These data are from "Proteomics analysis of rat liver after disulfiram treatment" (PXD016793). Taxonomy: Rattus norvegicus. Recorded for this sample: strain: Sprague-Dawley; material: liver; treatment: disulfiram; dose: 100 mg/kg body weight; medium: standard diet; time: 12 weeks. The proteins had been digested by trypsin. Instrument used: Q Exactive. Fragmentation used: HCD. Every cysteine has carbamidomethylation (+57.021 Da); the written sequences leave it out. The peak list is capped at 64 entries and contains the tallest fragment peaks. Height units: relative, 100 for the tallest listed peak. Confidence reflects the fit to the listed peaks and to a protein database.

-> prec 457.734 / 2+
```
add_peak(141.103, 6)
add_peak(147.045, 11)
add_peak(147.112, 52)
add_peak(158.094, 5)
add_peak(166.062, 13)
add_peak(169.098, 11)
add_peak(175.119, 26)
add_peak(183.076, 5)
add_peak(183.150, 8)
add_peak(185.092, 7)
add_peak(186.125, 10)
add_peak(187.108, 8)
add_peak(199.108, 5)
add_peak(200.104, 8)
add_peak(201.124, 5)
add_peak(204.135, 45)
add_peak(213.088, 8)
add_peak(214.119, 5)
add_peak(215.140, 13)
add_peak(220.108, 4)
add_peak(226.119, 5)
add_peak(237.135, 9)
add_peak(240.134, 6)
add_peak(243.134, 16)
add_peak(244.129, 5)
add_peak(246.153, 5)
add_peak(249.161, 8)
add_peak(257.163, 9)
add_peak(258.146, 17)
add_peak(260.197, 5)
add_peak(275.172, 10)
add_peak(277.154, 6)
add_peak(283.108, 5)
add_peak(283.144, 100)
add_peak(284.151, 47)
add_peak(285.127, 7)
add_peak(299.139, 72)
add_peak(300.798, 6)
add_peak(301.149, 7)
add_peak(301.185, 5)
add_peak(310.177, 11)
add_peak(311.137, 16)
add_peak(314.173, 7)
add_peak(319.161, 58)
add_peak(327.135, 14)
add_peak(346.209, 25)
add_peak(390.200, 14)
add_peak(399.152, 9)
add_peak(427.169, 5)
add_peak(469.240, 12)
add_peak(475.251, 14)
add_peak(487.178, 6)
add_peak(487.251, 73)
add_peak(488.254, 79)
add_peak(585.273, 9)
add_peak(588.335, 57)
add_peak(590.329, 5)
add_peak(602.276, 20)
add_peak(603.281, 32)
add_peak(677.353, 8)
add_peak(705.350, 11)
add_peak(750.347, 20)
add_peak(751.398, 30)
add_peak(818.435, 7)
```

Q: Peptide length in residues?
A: It has 7 residues.

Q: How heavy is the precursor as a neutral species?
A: Taking the proton mass 1.00728 off the m/z and then multiplying by 2 gives 913.453 Da.

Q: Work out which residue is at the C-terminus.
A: Lysine, i.e. K.

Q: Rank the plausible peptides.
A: YYLEAQK (0.99)

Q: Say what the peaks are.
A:
147.112  y1
275.172  y2
346.209  y3
475.251  y4
588.335  y5
751.398  y6
327.135  b2
257.163  y2-H2O
258.146  y2-NH3
750.347  b6-H2O
299.139  a2
314.173  int LEA

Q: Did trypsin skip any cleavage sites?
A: There are none.